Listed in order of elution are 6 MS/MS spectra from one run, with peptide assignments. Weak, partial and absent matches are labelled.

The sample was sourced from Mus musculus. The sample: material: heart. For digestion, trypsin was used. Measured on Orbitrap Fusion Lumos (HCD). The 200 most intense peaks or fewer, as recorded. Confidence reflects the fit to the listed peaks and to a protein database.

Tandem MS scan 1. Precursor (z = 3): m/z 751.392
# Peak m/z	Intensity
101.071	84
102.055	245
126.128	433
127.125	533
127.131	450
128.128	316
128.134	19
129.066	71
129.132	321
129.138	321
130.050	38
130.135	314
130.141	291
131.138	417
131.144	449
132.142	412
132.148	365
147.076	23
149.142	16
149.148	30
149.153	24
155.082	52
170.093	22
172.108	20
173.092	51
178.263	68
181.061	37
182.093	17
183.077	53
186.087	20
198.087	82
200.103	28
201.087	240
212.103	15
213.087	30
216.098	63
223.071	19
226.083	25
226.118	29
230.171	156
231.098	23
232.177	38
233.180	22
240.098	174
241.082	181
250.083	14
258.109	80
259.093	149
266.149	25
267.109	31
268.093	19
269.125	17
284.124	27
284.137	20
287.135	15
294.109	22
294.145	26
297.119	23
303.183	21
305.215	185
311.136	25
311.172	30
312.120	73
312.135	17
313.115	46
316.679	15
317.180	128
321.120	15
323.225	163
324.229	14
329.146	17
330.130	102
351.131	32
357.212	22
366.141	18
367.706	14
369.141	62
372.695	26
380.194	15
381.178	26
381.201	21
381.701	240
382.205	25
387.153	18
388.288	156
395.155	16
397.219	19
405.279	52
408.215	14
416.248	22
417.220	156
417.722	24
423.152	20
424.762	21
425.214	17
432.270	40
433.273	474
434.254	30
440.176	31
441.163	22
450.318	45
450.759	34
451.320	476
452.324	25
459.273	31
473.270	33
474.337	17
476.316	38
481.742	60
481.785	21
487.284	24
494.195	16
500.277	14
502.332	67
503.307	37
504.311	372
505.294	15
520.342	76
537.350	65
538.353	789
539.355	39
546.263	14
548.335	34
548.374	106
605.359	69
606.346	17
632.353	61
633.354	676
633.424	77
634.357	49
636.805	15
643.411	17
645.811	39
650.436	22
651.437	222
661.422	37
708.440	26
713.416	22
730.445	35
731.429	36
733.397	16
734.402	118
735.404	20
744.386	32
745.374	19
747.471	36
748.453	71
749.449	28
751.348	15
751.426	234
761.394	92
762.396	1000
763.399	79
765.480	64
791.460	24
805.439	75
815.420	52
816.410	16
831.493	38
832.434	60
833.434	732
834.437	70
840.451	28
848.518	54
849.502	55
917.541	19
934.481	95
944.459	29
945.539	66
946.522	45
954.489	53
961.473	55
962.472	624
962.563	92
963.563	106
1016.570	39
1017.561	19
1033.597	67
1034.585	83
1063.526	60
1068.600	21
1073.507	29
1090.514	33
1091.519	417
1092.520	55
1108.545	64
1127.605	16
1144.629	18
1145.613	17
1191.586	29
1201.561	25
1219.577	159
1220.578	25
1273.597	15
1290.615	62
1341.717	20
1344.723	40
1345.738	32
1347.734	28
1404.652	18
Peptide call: (+304.21)-QAEEAEEQANT(-18.01)NLSK(+304.21) (90%)
Mods: a TMTpro tag on the N-terminus, dehydration on T11 and a TMTpro tag on K15
Chemical formula: C82[13C]14H156N22[15N]4O35
Monoisotopic mass: 2251.1577 Da
Explained intensity: 77%
Backbone bonds with an ion: 14 of 14
Residues the ladder does not order: none
Peak assignments: 451.320 y1; 538.353 y2; 651.437 y3; 765.480 y4; 848.518 y5; 424.762 y5 2+; 962.563 y6; 481.785 y6 2+; 1033.597 y7; 433.273 b1; 504.311 b2; 633.354 b3; 762.396 b4; 833.434 b5; 962.472 b6; 1091.519 b7; 1219.577 b8; 1290.615 b9; 1404.652 b10; 520.342 y2-H2O; 633.424 y3-H2O; 747.471 y4-H2O; 748.453 y4-NH3; 831.493 y5-NH3; 416.248 y5-NH3 2+; 945.539 y6-NH3; 473.270 y6-NH3 2+; 1016.570 y7-NH3; 1144.629 y8-NH3; 487.284 b2-NH3; 744.386 b4-H2O; 745.374 b4-NH3; 815.420 b5-H2O; 816.410 b5-NH3; 944.459 b6-H2O; 1073.507 b7-H2O; 1201.561 b8-H2O; 1273.597 b9-NH3; 405.279 a1; 476.316 a2; 605.359 a3; 734.402 a4; 805.439 a5; 934.481 a6; 1063.526 a7; 1191.586 a8; 170.093 internal-NT(-18.01)-CO; 172.108 internal-QA-CO; 173.092 internal-AE-CO; 183.077 internal-AE-H2O; 186.087 internal-AN; 198.087 internal-NT(-18.01); 200.103 internal-QA; 201.087 internal-AE; 231.098 internal-EE-CO; 240.098 internal-EQ-H2O; 241.082 internal-EE-H2O; 258.109 internal-EQ; 259.093 internal-EE; 269.125 internal-ANT(-18.01); 311.136 internal-EQA-H2O; 311.172 internal-T(-18.01)NL; 312.120 internal-AEE-H2O; 329.146 internal-EQA; 330.130 internal-AEE; 369.141 internal-EEQ-H2O; 387.153 internal-EEQ; 425.214 internal-NT(-18.01)NL; 101.071 Q immonium; 102.055 E immonium; 305.215 cleaved tag; 126.128 tag reporter; 127.125 tag reporter; 127.131 tag reporter; 128.128 tag reporter; 128.134 tag reporter; 129.132 tag reporter; 129.138 tag reporter; 130.135 tag reporter; 130.141 tag reporter; 131.138 tag reporter; 131.144 tag reporter; 132.142 tag reporter; 132.148 tag reporter; 452.324 y1 isotope; 539.355 y2 isotope; 634.357 b3 isotope; 735.404 a4 isotope; 763.399 b4 isotope; 834.437 b5 isotope; 963.563 y6 isotope; 1092.520 b7 isotope; 1220.578 b8 isotope

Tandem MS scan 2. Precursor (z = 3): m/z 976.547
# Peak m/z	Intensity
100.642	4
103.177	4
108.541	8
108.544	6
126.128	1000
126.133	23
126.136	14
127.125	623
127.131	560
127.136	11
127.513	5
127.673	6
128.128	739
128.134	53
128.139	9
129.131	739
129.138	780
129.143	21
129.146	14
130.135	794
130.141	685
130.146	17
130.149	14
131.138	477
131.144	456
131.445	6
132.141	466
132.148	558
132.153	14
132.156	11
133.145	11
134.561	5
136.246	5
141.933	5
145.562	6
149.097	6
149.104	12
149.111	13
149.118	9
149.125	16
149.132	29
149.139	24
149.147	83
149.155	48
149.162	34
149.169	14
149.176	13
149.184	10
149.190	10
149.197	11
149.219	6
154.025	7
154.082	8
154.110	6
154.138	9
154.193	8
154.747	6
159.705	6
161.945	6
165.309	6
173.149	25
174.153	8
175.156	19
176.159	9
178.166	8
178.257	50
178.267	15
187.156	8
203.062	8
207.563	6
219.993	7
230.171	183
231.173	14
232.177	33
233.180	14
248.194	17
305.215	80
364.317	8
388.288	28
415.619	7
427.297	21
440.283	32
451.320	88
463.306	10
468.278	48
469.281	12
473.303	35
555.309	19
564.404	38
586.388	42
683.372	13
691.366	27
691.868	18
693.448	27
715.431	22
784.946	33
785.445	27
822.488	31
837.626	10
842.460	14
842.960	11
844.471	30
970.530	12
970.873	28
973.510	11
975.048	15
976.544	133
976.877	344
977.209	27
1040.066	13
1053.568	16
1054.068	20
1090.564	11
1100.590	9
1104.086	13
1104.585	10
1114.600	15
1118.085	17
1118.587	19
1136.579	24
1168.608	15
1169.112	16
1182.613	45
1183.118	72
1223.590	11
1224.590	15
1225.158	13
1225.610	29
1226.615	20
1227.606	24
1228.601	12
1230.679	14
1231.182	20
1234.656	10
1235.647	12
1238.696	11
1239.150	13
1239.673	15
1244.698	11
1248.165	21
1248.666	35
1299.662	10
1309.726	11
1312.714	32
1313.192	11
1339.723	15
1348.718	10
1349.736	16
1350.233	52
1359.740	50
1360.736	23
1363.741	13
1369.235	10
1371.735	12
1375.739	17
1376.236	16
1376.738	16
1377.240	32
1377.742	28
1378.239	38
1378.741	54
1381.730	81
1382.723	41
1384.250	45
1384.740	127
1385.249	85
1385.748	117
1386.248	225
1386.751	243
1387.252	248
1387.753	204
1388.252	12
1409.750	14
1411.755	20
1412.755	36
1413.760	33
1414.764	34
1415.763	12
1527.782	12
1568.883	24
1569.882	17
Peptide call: (+304.21)-YSQK(+304.21)EDK(+304.21)YEEEIK(+304.21) + a sodium ion in place of a proton (+21.982 Da) (site open) (90%)
Peak assignments: 451.320 y1; 564.404 y2; 693.448 y3; 822.488 y4; 973.510 y5; 1136.579 y6; 1568.883 y7; 784.946 y7 2+; 842.460 y8 2+; 1230.679 y12 2+; 468.278 b1; 555.309 b2; 683.372 b3; 1359.740 b6; 1053.568 b9 2+; 1118.085 b10 2+; 1182.613 b11 2+; 1239.150 b12 2+; 440.283 a1; 970.530 parent-H2O 3+; 970.873 parent-NH3 3+; 976.544 parent 3+; 305.215 cleaved tag; 126.128 tag reporter; 126.133 tag reporter; 126.136 tag reporter; 127.125 tag reporter; 127.131 tag reporter; 127.136 tag reporter; 128.128 tag reporter; 128.134 tag reporter; 128.139 tag reporter; 129.131 tag reporter; 129.138 tag reporter; 129.143 tag reporter; 129.146 tag reporter; 130.135 tag reporter; 130.141 tag reporter; 130.146 tag reporter; 131.138 tag reporter; 131.144 tag reporter; 132.141 tag reporter; 132.148 tag reporter; 132.153 tag reporter; 133.145 tag reporter; 469.281 b1 isotope; 785.445 y7 2+ isotope; 842.960 y8 2+ isotope; 976.877 parent 3+ isotope; 977.209 parent 3+ 2nd isotope; 1054.068 b9 2+ isotope; 1118.587 b10 2+ isotope; 1183.118 b11 2+ isotope; 1231.182 y12 2+ isotope; 1360.736 b6 isotope; 1569.882 y7 isotope

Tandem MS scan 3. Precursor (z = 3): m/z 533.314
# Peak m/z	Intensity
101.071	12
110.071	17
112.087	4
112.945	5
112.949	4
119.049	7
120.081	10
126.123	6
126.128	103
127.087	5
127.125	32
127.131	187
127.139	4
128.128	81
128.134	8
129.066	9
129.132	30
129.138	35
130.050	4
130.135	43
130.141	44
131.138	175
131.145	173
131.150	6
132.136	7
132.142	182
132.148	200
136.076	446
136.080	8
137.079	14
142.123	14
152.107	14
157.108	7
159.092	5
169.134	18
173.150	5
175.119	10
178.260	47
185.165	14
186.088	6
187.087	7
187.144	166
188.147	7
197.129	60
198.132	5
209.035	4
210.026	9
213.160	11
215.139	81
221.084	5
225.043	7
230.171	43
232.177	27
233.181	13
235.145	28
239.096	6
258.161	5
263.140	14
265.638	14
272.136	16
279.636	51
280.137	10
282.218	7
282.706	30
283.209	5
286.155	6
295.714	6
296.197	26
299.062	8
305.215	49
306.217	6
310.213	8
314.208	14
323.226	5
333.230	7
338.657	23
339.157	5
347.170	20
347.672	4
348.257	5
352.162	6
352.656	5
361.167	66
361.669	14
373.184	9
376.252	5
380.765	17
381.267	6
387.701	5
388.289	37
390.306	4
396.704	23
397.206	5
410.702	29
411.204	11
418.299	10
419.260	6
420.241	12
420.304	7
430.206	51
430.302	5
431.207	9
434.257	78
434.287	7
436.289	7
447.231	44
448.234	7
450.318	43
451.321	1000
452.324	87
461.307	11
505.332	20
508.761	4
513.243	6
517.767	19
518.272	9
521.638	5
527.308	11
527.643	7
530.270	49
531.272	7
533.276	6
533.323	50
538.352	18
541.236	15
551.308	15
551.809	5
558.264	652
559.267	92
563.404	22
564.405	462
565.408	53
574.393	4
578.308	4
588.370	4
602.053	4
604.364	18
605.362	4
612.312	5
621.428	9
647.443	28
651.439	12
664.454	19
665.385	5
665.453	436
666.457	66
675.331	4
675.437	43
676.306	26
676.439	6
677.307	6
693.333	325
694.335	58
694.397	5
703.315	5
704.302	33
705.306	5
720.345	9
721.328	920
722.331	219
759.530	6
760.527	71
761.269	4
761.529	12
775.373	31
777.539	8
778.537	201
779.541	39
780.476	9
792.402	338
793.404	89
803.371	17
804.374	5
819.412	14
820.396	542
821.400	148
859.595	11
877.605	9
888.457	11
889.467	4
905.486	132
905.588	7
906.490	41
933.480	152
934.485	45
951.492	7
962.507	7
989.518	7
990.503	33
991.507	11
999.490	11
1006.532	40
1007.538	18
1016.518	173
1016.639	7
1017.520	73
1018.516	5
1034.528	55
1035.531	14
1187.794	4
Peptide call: RDTGQYVLTLK(+304.21) (99%)
Mods: a TMTpro tag on K11
Chemical formula: C65[13C]7H121N17[15N]2O21
Monoisotopic mass: 1596.9160 Da
Explained intensity: 88%
Backbone bonds with an ion: 9 of 10
Residues the ladder does not order: R1-D2
Peak assignments: 451.321 y1; 564.405 y2; 282.706 y2 2+; 665.453 y3; 333.230 y3 2+; 778.537 y4; 877.605 y5; 272.136 b2; 373.184 b3; 430.206 b4; 558.264 b5; 279.636 b5 2+; 721.328 b6; 361.167 b6 2+; 820.396 b7; 410.702 b7 2+; 933.480 b8; 1034.528 b9; 517.767 b9 2+; 647.443 y3-H2O; 760.527 y4-H2O; 380.765 y4-H2O 2+; 859.595 y5-H2O; 430.302 y5-H2O 2+; 541.236 b5-NH3; 703.315 b6-H2O; 704.302 b6-NH3; 352.162 b6-H2O 2+; 352.656 b6-NH3 2+; 803.371 b7-NH3; 1016.518 b9-H2O; 508.761 b9-H2O 2+; 530.270 a5; 693.333 a6; 792.402 a7; 905.486 a8; 1006.532 a9; 527.308 parent-H2O 3+; 185.165 internal-VL-CO; 186.088 internal-GQ; 187.144 internal-LT-CO; 197.129 internal-LT-H2O; 213.160 internal-VL; 215.139 internal-LT; 235.145 internal-YV-CO; 263.140 internal-YV; 296.197 internal-VLT-H2O; 314.208 internal-VLT; 101.071 Q immonium; 112.087 R-NH3 immonium; 136.076 Y immonium; 305.215 cleaved tag; 126.123 tag reporter; 126.128 tag reporter; 127.125 tag reporter; 127.131 tag reporter; 127.139 tag reporter; 128.128 tag reporter; 128.134 tag reporter; 129.132 tag reporter; 129.138 tag reporter; 130.135 tag reporter; 130.141 tag reporter; 131.138 tag reporter; 131.145 tag reporter; 131.150 tag reporter; 132.136 tag reporter; 132.142 tag reporter; 132.148 tag reporter; 137.079 Y immonium isotope; 188.147 internal-LT-CO isotope; 198.132 internal-LT-H2O isotope; 280.137 b5 2+ isotope; 283.209 y2 2+ isotope; 306.217 cleaved tag isotope; 361.669 b6 2+ isotope; 381.267 y4-H2O 2+ isotope; 411.204 b7 2+ isotope; 431.207 b4 isotope; 452.324 y1 isotope; 518.272 b9 2+ isotope; 527.643 parent-H2O 3+ isotope; 531.272 a5 isotope; 559.267 b5 isotope; 565.408 y2 isotope; 666.457 y3 isotope; 694.335 a6 isotope; 705.306 b6-NH3 isotope; 722.331 b6 isotope; 761.529 y4-H2O isotope; 779.541 y4 isotope; 793.404 a7 isotope; 804.374 b7-NH3 isotope; 821.400 b7 isotope; 906.490 a8 isotope; 934.485 b8 isotope; 1007.538 a9 isotope; 1017.520 b9-H2O isotope; 1018.516 b9-H2O 2nd isotope; 1035.531 b9 isotope

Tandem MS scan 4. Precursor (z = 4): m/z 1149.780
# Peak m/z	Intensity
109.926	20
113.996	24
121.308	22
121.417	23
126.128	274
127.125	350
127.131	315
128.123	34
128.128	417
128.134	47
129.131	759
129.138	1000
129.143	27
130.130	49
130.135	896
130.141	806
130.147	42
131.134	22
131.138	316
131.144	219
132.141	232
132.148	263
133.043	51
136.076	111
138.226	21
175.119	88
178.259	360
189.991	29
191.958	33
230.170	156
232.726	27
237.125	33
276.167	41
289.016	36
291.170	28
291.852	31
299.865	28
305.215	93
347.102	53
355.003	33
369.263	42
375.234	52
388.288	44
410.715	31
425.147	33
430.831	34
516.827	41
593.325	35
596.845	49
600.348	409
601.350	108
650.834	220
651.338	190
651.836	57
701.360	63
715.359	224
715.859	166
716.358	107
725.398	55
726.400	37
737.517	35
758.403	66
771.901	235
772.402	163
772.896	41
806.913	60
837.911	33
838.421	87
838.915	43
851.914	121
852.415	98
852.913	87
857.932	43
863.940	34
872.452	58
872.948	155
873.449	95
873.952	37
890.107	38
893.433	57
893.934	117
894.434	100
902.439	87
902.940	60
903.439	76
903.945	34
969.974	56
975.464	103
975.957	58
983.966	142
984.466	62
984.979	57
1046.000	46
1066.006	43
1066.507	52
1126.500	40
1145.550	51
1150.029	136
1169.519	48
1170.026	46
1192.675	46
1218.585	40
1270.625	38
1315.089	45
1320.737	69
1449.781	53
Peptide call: (+304.21)-K(+304.21)C(+57.02)QC(+57.02)DELC(+57.02)TYYQSC(+57.02)C(+57.02)ADYMEQC(+57.02)K(+304.21)PQVTR isolated at M+2 (90%); else (+304.21)-K(+304.21)C(+57.02)QC(+57.02)DELC(+57.02)TYYQ(+0.98)SC(+57.02)C(+57.02)ADYMEQC(+57.02)K(+304.21)PQVTR isolated at M+1 (5%)
Mods: a TMTpro tag on the N-terminus, a TMTpro tag on K1, carbamidomethylation on C2, carbamidomethylation on C4, carbamidomethylation on C8, carbamidomethylation on C14, carbamidomethylation on C15, carbamidomethylation on C22 and a TMTpro tag on K23
Chemical formula: C172[13C]21H304N46[15N]6O62S7
Monoisotopic mass: 4593.0805 Da
Explained intensity: 82%
Backbone bonds with an ion: 17 of 27
Residues the ladder does not order: C2-C4, Y11-D17, Y18-M19, P24-Q25
Peak assignments for the leading candidate: 175.119 y1; 276.167 y2; 375.234 y3; 600.348 y5; 516.827 y6 2+; 1192.675 y7; 596.845 y7 2+; 1320.737 y8; 1449.781 y9; 725.398 y9 2+; 872.452 y11 2+; 737.517 b1; 369.263 b1 2+; 593.325 b4 2+; 650.834 b5 2+; 715.359 b6 2+; 771.901 b7 2+; 851.914 b8 2+; 902.439 b9 2+; 983.966 b10 2+; 863.940 y11-NH3 2+; 893.433 b9-H2O 2+; 893.934 b9-NH3 2+; 975.464 b10-NH3 2+; 347.102 internal-C(+57.02)AD; 425.147 internal-C(+57.02)TY; 133.043 C(cam) immonium; 136.076 Y immonium; 305.215 cleaved tag; 126.128 tag reporter; 127.125 tag reporter; 127.131 tag reporter; 128.123 tag reporter; 128.128 tag reporter; 128.134 tag reporter; 129.131 tag reporter; 129.138 tag reporter; 129.143 tag reporter; 130.130 tag reporter; 130.135 tag reporter; 130.141 tag reporter; 130.147 tag reporter; 131.134 tag reporter; 131.138 tag reporter; 131.144 tag reporter; 132.141 tag reporter; 132.148 tag reporter; 601.350 y5 isotope; 651.338 b5 2+ isotope; 651.836 b5 2+ 2nd isotope; 715.859 b6 2+ isotope; 716.358 b6 2+ 2nd isotope; 772.402 b7 2+ isotope; 852.415 b8 2+ isotope; 852.913 b8 2+ 2nd isotope; 872.948 y11 2+ isotope; 873.449 y11 2+ 2nd isotope; 873.952 y11 2+ 3rd isotope; 894.434 b9-NH3 2+ isotope; 902.940 b9 2+ isotope; 903.439 b9 2+ 2nd isotope; 903.945 b9 2+ 3rd isotope; 975.957 b10-NH3 2+ isotope; 984.466 b10 2+ isotope

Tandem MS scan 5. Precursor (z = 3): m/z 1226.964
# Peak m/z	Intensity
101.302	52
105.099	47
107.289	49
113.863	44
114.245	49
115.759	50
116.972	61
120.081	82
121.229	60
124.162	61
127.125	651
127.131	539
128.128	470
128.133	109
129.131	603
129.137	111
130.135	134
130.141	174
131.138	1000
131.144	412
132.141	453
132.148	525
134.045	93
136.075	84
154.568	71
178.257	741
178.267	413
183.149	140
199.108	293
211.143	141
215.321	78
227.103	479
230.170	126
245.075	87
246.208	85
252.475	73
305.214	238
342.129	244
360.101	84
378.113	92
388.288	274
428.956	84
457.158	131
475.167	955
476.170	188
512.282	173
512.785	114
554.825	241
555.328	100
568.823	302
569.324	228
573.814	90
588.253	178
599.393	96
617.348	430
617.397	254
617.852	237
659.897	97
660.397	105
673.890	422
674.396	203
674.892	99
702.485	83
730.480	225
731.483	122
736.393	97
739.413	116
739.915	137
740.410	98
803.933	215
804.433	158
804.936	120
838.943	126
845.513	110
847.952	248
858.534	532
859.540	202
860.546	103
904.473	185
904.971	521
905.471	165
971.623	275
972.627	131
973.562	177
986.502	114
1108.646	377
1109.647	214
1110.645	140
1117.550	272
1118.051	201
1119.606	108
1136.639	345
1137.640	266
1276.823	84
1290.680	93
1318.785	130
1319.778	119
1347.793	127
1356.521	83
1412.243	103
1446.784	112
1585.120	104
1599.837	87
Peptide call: (+304.21)-YREVNGLPIMESNYFDPSK(+304.21)IQLPEDD isolated at M+1 (60%); else (+304.21)-YREVNGLPIMESN(+0.98)YFDPSK(+304.21)IQLPEDD (25%)
Peak assignments for the leading candidate: 378.113 y3; 475.167 y4; 588.253 y5; 512.282 b6 2+; 1136.639 b7; 568.823 b7 2+; 617.348 b8 2+; 673.890 b9 2+; 739.413 b10 2+; 803.933 b11 2+; 904.473 b13 2+; 360.101 y3-H2O; 457.158 y4-H2O; 736.393 b3-NH3; 1119.606 b7-NH3; 838.943 b12-NH3 2+; 1108.646 a7; 342.129 internal-PED; 617.397 internal-PSK(+304.21); 730.480 internal-PSK(+304.21)I; 858.534 internal-PSK(+304.21)IQ; 971.623 internal-PSK(+304.21)IQL; 120.081 F immonium; 136.075 Y immonium; 305.214 cleaved tag; 127.125 tag reporter; 127.131 tag reporter; 128.128 tag reporter; 128.133 tag reporter; 129.131 tag reporter; 129.137 tag reporter; 130.135 tag reporter; 130.141 tag reporter; 131.138 tag reporter; 131.144 tag reporter; 132.141 tag reporter; 132.148 tag reporter; 476.170 y4 isotope; 512.785 b6 2+ isotope; 569.324 b7 2+ isotope; 617.852 b8 2+ isotope; 674.396 b9 2+ isotope; 674.892 b9 2+ 2nd isotope; 731.483 internal-PSK(+304.21)I isotope; 739.915 b10 2+ isotope; 740.410 b10 2+ 2nd isotope; 804.433 b11 2+ isotope; 804.936 b11 2+ 2nd isotope; 859.540 internal-PSK(+304.21)IQ isotope; 860.546 internal-PSK(+304.21)IQ 2nd isotope; 904.971 b13 2+ isotope; 905.471 b13 2+ 2nd isotope; 972.627 internal-PSK(+304.21)IQL isotope; 1109.647 a7 isotope; 1110.645 a7 2nd isotope; 1137.640 b7 isotope

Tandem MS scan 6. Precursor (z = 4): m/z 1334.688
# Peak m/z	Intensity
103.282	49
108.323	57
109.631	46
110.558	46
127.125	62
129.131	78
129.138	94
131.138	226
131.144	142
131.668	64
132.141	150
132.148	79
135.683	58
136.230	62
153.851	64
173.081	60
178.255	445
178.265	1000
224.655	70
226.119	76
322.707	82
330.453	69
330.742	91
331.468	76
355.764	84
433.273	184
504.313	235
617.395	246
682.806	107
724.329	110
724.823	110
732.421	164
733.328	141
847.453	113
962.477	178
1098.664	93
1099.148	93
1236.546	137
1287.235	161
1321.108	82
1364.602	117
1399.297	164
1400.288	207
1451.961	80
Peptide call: (+304.21)-QAIDDDC(+57.02)NQTGQMTAGLLDWPQGTFASQVTLEGDK(+304.21)VK(+304.21)VER isolated at M+1 (85%)
Mods: a TMTpro tag on the N-terminus, carbamidomethylation on C7, a TMTpro tag on K35 and a TMTpro tag on K37
Chemical formula: C211[13C]21H372N56[15N]6O76S2
Monoisotopic mass: 5333.7118 Da
Explained intensity: 41%
Backbone bonds with an ion: 10 of 39
Residues the ladder does not order: C7-N8, T10-W20, P21-A26, S27-R40
Peak assignments: 1098.664 y14 2+; 1399.297 y20 2+; 433.273 b1; 504.313 b2; 617.395 b3; 732.421 b4; 847.453 b5; 962.477 b6; 1236.546 b8; 1364.602 b9; 127.125 tag reporter; 129.131 tag reporter; 129.138 tag reporter; 131.138 tag reporter; 131.144 tag reporter; 132.141 tag reporter; 132.148 tag reporter